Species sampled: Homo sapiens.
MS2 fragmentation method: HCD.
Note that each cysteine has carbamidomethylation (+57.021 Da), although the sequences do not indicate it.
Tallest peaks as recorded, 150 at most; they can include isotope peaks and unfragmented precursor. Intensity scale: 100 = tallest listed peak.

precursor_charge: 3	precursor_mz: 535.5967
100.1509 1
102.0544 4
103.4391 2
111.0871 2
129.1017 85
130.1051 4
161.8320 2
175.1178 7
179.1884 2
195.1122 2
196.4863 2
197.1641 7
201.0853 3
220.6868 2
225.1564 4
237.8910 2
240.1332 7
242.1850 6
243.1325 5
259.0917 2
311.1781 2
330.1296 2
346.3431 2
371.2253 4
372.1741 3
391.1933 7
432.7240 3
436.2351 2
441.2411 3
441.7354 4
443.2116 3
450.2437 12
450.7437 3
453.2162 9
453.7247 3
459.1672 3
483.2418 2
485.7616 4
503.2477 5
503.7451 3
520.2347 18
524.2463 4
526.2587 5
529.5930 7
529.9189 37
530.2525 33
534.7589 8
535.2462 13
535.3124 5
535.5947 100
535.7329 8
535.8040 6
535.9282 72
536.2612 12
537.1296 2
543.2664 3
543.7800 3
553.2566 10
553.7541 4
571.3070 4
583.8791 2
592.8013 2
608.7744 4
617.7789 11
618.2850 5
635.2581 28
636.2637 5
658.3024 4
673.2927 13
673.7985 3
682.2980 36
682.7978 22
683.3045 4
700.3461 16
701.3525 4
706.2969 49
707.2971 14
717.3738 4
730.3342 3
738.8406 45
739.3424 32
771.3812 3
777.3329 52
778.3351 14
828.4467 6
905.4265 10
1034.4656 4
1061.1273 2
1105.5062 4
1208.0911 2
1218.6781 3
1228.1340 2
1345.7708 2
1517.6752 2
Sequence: KLEEAEKAADESER - 0.99
Modified residues: none
Monoisotopic mass: 1603.7689 Da
Neutral mass: 1603.768 Da
Peak labels: {"535.59": "precursor^3+", "535.93": "precursor^3+ M+1", "777.33": "y7", "706.30": "y6", "738.84": "y13^2+", "529.92": "precursor-NH3^3+", "682.30": "y12^2+", "530.25": "precursor-NH3^3+ M+1", "739.34": "y13^2+ M+1", "635.26": "y5", "682.80": "y12^2+ M+1", "520.23": "y4", "700.35": "b6", "778.34": "y7 M+1", "707.30": "y6 M+1", "673.29": "y12-H2O^2+", "536.26": "precursor^3+ M+2", "450.24": "b8^2+", "617.78": "y11^2+", "905.43": "y8", "553.26": "y10^2+", "453.22": "y8^2+", "175.12": "y1", "391.19": "y3", "529.59": "precursor-H2O^3+", "242.19": "b2", "828.45": "b7", "243.13": "int. LE", "636.26": "y5 M+1", "618.29": "y11^2+ M+1", "1034.47": "y9", "608.77": "y11-H2O^2+", "571.31": "b5", "102.05": "imm. E", "441.74": "b8-NH3^2+", "701.35": "b6 M+1", "683.30": "y12^2+ M+2", "485.76": "b9^2+", "553.75": "y10^2+ M+1", "1105.51": "y10", "371.23": "b3", "225.16": "b2-NH3", "673.80": "y12-H2O^2+ M+1", "730.33": "y13-NH3^2+", "450.74": "b8^2+ M+1", "372.17": "int. LEE", "201.09": "int. EA", "443.21": "int. LEEA", "459.17": "int. EEAE", "441.24": "b8-H2O^2+", "330.13": "int. EEA", "483.24": "b4-NH3", "259.09": "int. EE"}